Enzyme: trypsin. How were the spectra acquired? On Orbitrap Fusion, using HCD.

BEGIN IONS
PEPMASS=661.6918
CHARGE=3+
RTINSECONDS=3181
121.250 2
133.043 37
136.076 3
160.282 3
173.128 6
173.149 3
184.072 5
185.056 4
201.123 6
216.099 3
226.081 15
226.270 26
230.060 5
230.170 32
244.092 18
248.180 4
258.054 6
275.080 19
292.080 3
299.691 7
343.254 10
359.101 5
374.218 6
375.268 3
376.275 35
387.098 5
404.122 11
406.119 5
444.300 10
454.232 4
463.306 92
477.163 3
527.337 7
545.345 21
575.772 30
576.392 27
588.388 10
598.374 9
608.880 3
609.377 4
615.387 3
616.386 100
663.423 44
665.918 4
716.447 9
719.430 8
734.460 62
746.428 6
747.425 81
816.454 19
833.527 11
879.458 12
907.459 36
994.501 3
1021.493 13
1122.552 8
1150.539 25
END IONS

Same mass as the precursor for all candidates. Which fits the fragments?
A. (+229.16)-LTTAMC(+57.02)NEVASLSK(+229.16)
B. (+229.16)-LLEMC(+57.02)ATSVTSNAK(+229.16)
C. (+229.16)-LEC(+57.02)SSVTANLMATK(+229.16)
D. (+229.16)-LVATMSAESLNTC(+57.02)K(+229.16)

A fits best.

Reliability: almost certain, 99%
Peak annotations: [(376.275, "y1"), (463.306, "y2"), (576.392, "y3"), (663.423, "y4"), (734.460, "y5"), (833.527, "y6"), (343.254, "b1"), (444.300, "b2"), (545.345, "b3"), (616.386, "b4"), (747.425, "b5"), (907.459, "b6"), (1021.493, "b7"), (1150.539, "b8"), (716.447, "y5-H2O"), (527.337, "b3-H2O"), (598.374, "b4-H2O"), (588.388, "a4"), (719.430, "a5"), (879.458, "a6"), (1122.552, "a8"), (173.128, "int(SL-CO)"), (201.123, "int(SL)"), (216.099, "int(NE-CO)"), (226.081, "int(NE-H2O)"), (244.092, "int(NE)"), (275.080, "int(C(+57.02)N)"), (404.122, "int(C(+57.02)NE)"), (406.119, "int(MC(+57.02)N)"), (133.043, "imm(C(cam))"), (230.170, "whole tag")]